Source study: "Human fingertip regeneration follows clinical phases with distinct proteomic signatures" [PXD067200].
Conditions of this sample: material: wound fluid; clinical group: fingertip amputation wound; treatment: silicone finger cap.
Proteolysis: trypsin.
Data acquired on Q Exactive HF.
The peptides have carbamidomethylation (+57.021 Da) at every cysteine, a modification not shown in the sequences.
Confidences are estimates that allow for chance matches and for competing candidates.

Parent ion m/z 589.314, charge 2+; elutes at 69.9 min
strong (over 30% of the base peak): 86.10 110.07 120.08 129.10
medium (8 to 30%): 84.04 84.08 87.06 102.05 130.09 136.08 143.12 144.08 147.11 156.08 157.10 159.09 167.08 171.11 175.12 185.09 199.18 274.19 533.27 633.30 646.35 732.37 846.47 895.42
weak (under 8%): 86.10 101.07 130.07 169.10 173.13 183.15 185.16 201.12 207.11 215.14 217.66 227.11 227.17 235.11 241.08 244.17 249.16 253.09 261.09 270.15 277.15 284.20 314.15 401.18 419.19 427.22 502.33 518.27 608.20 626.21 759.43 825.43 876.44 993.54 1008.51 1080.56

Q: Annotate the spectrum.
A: {"86.10": "L/I immonium", "120.08": "F immonium", "274.19": "y2", "646.35": "y6", "175.12": "y1", "533.27": "y5", "171.11": "internal-LG", "143.12": "internal-LG-CO", "185.09": "b2", "846.47": "y8", "157.10": "a2", "167.08": "b2-H2O", "199.18": "internal-IL-CO", "201.12": "internal-SI", "993.54": "y9", "401.18": "b4-H2O", "284.20": "internal-ILG", "207.11": "internal-SF-CO", "759.43": "y7", "173.13": "internal-SI-CO", "314.15": "b3-H2O", "419.19": "b4", "1080.56": "y10", "235.11": "internal-SF", "227.17": "internal-IL"}

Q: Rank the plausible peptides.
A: PSFSILGSDVR
Posterior probability: 0.99
Alternative assignments: none close

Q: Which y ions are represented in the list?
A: y1, y2, y5, y6, y7, y8, y9 and y10.